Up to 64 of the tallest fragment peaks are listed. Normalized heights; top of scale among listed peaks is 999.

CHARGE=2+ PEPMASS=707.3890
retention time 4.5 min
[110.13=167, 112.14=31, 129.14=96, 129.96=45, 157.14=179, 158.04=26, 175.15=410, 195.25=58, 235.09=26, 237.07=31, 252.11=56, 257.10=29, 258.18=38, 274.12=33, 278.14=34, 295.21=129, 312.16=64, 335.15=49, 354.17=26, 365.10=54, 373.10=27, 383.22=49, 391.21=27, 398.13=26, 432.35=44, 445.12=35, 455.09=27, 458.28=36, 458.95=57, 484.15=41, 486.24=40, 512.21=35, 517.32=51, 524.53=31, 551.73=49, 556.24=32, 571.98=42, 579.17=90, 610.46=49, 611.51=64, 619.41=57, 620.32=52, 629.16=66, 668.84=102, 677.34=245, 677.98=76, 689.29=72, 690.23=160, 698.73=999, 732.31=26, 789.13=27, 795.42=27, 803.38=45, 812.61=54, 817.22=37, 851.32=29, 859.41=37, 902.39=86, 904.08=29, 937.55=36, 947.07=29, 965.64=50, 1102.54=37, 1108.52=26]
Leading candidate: RPEEVALGLHHR
Estimated confidence: high
Modifications: none
Elemental formula: C61H100N22O17
Precursor neutral mass: 1412.763 Da
Order taken from the database: R1-E3, A6-L7, G8-L9
Matched peaks: 175.15: y1; 312.16: y2; 619.41: y5; 803.38: y7; 902.39: y8; 383.22: b3; 512.21: b4; 795.42: b7; 965.64: b9; 1102.54: b10; 157.14: y1-H2O; 295.21: y2-NH3; 432.35: y3-NH3; 237.07: b2-NH3; 365.10: b3-H2O; 129.14: a1; 698.73: precursor-H2O^2; 110.13: H immonium

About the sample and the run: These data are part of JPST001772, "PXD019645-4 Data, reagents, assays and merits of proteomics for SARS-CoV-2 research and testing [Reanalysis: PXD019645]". Digestion enzyme: trypsin. Acquired on Orbitrap Fusion Lumos. Fragment tolerance: 0.5 m/z.